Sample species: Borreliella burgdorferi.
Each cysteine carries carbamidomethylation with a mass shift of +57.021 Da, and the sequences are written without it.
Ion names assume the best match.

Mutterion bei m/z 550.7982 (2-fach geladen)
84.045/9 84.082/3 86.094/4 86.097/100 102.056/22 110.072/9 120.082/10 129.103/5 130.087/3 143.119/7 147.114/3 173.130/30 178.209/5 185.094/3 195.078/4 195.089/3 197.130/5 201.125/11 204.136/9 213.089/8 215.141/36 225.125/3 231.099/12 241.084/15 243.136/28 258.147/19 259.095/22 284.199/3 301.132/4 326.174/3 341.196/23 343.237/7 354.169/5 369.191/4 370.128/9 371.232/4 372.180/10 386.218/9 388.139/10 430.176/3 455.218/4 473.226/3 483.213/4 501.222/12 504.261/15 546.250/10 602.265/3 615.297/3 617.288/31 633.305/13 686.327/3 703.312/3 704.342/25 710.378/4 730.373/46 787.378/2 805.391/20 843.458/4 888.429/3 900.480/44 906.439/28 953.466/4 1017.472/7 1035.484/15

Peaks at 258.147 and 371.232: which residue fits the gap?
gap=113.085; residue=leucine or isoleucine (L/I); residue mass=113.084

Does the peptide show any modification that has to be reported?
No reportable modification.

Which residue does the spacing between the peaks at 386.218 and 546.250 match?
Spacing 160.032 -> cysteine (C) with carbamidomethylation, residue mass 160.031.

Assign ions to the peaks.
m/z 386.22: y4
m/z 546.25: y5 +C
m/z 617.29: y6 +A
m/z 730.37: y7 +I
m/z 843.46: y8 +I
m/z 900.48: y9 +G
m/z 201.13: b2 +SI
m/z 258.15: b3 +G
m/z 371.23: b4 +I
m/z 369.19: y4-17
m/z 173.13: a2
m/z 343.24: a4
m/z 284.20: internal-IGI
m/z 86.10: immonium L/I

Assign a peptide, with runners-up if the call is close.
1. SIGIIACPGGR (secure)

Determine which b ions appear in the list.
b2, b3 and b4.

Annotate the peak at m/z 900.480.
You are looking at y9 at m/z 900.480, which corresponds to the last 9 residues (GIIACPGGR), charge 1+.